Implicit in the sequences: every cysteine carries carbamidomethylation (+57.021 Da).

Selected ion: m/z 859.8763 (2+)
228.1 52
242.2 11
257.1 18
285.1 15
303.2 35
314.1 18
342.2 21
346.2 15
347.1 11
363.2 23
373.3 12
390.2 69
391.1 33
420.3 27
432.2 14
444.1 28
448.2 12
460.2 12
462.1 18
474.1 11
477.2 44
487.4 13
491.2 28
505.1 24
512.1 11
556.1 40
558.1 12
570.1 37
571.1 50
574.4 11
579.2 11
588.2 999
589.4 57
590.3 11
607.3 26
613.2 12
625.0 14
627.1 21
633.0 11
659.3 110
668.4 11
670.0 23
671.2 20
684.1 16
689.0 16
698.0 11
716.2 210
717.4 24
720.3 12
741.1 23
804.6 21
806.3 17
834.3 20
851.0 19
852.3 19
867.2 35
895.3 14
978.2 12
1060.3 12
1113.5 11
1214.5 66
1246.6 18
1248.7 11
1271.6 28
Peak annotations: y10 804.6, b2 +[+42.0106]-AN 228.1, b4 +GG 342.2, b8 570.1, b9 +G 627.1
Peptide matches:
  [+42.0106]-ANGGGGGGGSSGGGGGGGGSSLR (90%)
Theoretical neutral mass: 1717.7364 Da
Error: +0.9 ppm
Bond coverage: 5 of 22
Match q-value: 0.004
Species: Homo sapiens

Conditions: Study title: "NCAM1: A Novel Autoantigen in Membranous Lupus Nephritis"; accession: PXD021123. Sample organism: Homo sapiens. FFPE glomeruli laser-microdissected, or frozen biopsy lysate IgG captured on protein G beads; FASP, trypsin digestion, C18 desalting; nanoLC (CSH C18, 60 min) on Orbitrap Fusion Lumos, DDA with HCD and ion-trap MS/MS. The protease here was trypsin. Which instrument? Orbitrap Fusion Lumos. The fragment scans are low resolution (about ±0.5 m/z).